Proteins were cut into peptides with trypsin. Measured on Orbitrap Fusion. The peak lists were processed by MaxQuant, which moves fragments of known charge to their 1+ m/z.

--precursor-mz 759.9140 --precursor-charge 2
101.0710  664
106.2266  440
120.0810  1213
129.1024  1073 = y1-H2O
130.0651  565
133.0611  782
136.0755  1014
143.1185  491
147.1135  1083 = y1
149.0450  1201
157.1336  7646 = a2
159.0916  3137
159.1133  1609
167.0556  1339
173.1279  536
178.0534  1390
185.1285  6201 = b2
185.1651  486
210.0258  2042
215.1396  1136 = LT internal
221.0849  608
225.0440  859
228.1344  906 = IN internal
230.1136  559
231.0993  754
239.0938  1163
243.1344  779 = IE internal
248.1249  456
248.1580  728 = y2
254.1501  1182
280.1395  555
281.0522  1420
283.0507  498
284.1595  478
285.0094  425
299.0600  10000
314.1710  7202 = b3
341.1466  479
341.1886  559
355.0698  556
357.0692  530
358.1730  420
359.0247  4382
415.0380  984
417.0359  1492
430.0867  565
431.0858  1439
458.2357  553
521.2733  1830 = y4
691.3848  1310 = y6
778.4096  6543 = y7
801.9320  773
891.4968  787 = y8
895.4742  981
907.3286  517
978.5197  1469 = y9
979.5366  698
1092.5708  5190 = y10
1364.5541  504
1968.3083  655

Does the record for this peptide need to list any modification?
Yes - carbamidomethylation on C11.

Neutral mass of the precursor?
1517.813 Da, obtained as 2 × (m/z − 1.00728).

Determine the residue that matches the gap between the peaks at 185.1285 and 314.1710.
The difference is 129.0425, which corresponds to glutamate (E), residue mass 129.0426.

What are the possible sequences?
AIEINSISGLC[+57.0215]LTK
Probability correct: 99%

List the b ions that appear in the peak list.
b2 and b3.

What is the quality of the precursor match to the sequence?
Calculation gives m/z 759.9134, hence an error of +0.7 ppm.